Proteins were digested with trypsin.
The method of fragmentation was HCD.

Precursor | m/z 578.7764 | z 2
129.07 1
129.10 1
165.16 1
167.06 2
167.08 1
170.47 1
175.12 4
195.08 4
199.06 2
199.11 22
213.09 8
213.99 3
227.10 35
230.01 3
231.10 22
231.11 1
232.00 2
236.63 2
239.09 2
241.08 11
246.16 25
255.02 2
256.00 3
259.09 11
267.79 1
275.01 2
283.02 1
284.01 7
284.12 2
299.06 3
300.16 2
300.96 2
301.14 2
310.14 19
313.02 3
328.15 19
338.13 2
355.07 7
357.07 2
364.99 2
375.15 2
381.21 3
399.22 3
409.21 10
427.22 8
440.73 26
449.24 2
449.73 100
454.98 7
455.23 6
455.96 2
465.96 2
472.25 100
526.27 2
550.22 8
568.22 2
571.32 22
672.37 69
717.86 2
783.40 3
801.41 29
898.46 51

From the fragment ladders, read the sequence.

The precursor is at m/z 578.7764, its charge is 2+, and its neutral mass is 1155.538 Da.

Series: y; read from: C-terminus; start: water plus a proton (19.018):
y1 175.12: +156.10 = R
y2 246.16: +71.04 = A
y4 472.25: +226.09 = a mass that would fit E + P
y5 571.32: +99.07 = V
y6 672.37: +101.05 = T
y7 801.41: +129.04 = a mass that would fit E
y8 898.46: +97.05 = P
MH+ minus the last y ion: 258.09 = a mass that would fit E + E

That gives [258.09 Da]P[129.04 Da]TV[226.09 Da]AR; these steps do not settle the rest.

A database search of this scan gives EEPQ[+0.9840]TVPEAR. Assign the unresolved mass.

Gap 258.09 -> EE (258.085)
Gap 129.04 -> Q[+0.9840] (129.043)
Gap 226.09 -> PE (226.095)
Calculated mass 1155.541 Da; observed 1155.538 Da.

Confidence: 99%
What each peak is:
y1: 175.12
y2: 246.16
y4: 472.25
y5: 571.32
y6: 672.37
y7: 801.41
y8: 898.46
y8^2: 449.73
b2: 259.09
y4-NH3: 455.23
y7-H2O: 783.40
y8-H2O^2: 440.73
b2-H2O: 241.08
b3-H2O: 338.13
b5-H2O: 568.22
a2: 231.10
a3: 328.15
internal-EP-CO: 199.11
internal-EP: 227.10
internal-PQ[+0.9840]TV: 427.22